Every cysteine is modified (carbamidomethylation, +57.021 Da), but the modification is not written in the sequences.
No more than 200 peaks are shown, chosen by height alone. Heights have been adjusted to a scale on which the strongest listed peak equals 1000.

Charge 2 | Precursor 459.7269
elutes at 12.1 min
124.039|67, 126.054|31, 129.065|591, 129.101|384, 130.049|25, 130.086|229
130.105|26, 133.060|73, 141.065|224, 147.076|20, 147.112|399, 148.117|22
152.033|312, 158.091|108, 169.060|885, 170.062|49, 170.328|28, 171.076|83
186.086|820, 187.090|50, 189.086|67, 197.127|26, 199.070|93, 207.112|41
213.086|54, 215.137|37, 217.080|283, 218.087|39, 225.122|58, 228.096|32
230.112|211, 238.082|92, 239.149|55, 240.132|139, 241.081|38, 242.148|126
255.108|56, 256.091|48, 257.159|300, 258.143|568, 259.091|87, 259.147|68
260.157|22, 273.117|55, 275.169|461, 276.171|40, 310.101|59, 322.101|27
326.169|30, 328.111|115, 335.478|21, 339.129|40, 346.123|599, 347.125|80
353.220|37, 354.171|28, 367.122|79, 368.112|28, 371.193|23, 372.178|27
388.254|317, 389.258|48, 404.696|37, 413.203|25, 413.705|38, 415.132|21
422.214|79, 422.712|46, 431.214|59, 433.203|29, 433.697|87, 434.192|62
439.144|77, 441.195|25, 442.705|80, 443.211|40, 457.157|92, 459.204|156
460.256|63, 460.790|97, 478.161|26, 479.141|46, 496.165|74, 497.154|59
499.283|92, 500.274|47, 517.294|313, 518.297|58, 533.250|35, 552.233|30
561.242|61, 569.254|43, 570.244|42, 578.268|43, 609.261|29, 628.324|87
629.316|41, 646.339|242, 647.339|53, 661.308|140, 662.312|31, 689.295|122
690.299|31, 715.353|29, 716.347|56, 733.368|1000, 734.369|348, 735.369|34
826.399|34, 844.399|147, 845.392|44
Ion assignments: 147.112 is y(1) +K, 275.169 is y(2) +Q, 388.254 is y(3) +I, 517.294 is y(4) +E, 646.339 is y(5) +E, 733.368 is y(6) +S, 431.214 is y(7) 2+ +Q, 186.086 is b(2) +GQ, 273.117 is b(3) +S, 129.101 is y(1)-H2O, 130.086 is y(1)-NH3, 257.159 is y(2)-H2O, 258.143 is y(2)-NH3, 499.283 is y(4)-H2O, 500.274 is y(4)-NH3, 628.324 is y(5)-H2O, 629.316 is y(5)-NH3, 715.353 is y(6)-H2O, 716.347 is y(6)-NH3, 844.399 is y(7)-NH3, 422.214 is y(7)-H2O 2+, 169.060 is b(2)-NH3, 255.108 is b(3)-H2O, 256.091 is b(3)-NH3, 158.091 is a(2), 189.086 is internal SE-CO, 199.070 is internal SE-H2O, 217.080 is internal SE, 241.081 is internal EE-H2O, 242.148 is internal IQ, 259.091 is internal EE, 328.111 is internal SEE-H2O, 346.123 is internal SEE, 371.193 is internal EIQ, 459.204 is internal SEEI, 130.105 is y(1)-H2O isotope, 148.117 is y(1) isotope, 170.062 is b(2)-NH3 isotope, 187.090 is b(2) isotope, 259.147 is y(2)-NH3 isotope, 276.171 is y(2) isotope, 347.125 is internal SEE isotope, 389.258 is y(3) isotope, 422.712 is y(7)-H2O 2+ isotope, 518.297 is y(4) isotope, 647.339 is y(5) isotope, 734.369 is y(6) isotope, 735.369 is y(6) 2nd isotope
Peptide: GQSEEIQK
Confidence in the match: almost certain, 99%
Alternative assignments: none close
Mods: none | Molecular formula: C37H63N11O16 | Error: -6.7 ppm | Bond coverage: 7 of 7 | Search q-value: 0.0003 | Protein: Large ribosomal subunit protein eL24 (RPL24, P83731) | Residues: 62-69 | Species: Homo sapiens | Residues whose order the peaks leave open: none

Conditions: Biological source: Homo sapiens. The study looks for interaction partners that may mediate oncogenesis driven by the FGFR3-TACC3 fusion in lung cancer. FLAG immunoprecipitates from A549 cells expressing FGFR3 or one of two FGFR3-TACC3 fusion variants (FTS, FTL) were analysed by label-free quantitative proteomics. Experimental condition: strain: A549; material: cell lysate immunoprecipitate; extract: anti-FLAG immunoprecipitation. For digestion, trypsin was used. Instrument and fragmentation method: Orbitrap Exploris 480, HCD.